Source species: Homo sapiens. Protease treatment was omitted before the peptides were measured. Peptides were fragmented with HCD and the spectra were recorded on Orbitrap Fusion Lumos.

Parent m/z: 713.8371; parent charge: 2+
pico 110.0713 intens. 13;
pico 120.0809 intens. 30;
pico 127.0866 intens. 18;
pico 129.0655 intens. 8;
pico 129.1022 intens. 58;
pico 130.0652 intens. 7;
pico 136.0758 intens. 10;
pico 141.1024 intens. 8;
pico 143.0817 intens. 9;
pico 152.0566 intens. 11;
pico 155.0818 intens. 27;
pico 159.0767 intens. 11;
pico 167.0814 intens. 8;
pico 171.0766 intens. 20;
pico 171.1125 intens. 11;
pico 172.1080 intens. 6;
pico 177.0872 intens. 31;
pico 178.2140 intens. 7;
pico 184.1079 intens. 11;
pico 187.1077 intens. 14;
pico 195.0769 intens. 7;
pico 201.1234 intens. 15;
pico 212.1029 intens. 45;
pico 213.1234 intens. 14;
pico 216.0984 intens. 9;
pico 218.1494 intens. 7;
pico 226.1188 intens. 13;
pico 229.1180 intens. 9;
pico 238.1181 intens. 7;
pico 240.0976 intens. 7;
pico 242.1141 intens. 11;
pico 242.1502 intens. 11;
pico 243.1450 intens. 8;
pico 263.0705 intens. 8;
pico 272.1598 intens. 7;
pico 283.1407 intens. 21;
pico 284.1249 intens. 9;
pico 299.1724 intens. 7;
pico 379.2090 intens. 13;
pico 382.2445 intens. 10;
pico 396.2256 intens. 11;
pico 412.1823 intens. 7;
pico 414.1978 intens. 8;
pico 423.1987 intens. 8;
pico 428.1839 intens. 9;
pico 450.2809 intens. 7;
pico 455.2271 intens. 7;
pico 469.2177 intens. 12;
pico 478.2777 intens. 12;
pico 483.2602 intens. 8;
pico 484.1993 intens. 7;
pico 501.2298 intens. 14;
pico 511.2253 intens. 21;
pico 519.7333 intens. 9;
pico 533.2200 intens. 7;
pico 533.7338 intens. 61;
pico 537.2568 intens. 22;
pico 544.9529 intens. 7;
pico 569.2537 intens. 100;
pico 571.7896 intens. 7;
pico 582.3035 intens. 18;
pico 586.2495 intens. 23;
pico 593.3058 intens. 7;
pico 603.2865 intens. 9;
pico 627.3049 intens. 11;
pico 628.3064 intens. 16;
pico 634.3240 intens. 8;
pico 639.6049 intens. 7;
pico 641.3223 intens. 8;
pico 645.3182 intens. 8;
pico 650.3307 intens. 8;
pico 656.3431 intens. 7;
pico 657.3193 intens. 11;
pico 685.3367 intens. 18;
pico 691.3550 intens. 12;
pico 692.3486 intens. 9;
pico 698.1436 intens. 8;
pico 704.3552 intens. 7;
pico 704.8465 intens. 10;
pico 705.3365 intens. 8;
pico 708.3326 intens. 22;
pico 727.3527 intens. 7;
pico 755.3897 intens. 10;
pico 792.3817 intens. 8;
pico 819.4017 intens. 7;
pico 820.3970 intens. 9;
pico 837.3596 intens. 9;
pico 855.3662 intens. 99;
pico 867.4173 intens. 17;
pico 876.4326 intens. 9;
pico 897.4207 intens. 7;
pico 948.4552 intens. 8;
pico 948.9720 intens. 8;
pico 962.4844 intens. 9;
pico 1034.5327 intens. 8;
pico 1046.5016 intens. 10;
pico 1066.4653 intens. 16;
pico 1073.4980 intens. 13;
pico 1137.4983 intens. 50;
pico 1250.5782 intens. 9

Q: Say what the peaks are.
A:
- y2, 177.0872
- b2, 171.1125
- b3, 242.1502
- b4, 379.2090
- b5, 478.2777
- b6, 593.3058
- b7, 708.3326
- b8, 855.3662
- b8^2, 428.1839
- b10, 1066.4653
- b10^2, 533.7338
- b11, 1137.4983
- b11^2, 569.2537
- b12, 1250.5782
- y2-H2O, 159.0767
- y3-H2O, 272.1598
- b8-H2O, 837.3596
- b11-CH4SO, 1073.4980
- a5, 450.2809
- internal PNA, 283.1407
- internal NAL, 299.1724
- internal PNAL, 396.2256
- internal AHVD, 423.1987
- internal PNALS, 483.2602
- imm. H, 110.0713

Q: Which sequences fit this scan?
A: AVAHVDDM(ox)PNALSA
How sure: near certain, 99%